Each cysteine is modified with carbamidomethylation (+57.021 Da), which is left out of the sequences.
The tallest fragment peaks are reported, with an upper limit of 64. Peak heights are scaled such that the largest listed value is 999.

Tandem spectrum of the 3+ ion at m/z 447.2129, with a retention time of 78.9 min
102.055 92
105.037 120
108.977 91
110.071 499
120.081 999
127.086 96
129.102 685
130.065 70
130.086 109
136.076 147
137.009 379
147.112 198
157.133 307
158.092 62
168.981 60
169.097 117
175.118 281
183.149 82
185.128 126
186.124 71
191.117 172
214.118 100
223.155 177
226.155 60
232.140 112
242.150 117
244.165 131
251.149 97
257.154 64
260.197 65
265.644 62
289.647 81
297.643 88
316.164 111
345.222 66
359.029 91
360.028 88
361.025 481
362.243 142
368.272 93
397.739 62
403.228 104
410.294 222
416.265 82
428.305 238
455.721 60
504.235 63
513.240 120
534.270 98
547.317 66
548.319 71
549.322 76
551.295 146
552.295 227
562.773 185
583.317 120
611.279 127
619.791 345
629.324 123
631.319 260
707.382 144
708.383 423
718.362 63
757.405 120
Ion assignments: 102.055 = Imm-E, 110.071 = Imm-H, 158.092 = y1-NH3, 175.118 = y1, 223.155 = a2, 251.149 = b2, 316.164 = y5^2+, 403.228 = y3, 534.270 = y4, 631.319 = y5
Peptide: HIM(+15.99)SHSPMVER - 99%
PTMs: oxidation on M3
Elemental formula: C55H90N18O17S2
Intensity explained: 17%
Backbone bonds with an ion: 5 of 10
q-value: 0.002
Measured neutral mass: 1338.617 Da

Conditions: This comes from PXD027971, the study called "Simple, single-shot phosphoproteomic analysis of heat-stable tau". Species listed for the study: Macaca mulatta and Rattus norvegicus. The sample: material: dorsolateral prefrontal cortex; time: 15.5 years of age; age group: young; extract: heat-stable fraction, total lysate (unenriched). The sample was digested using trypsin. MS/MS acquired on Q Exactive.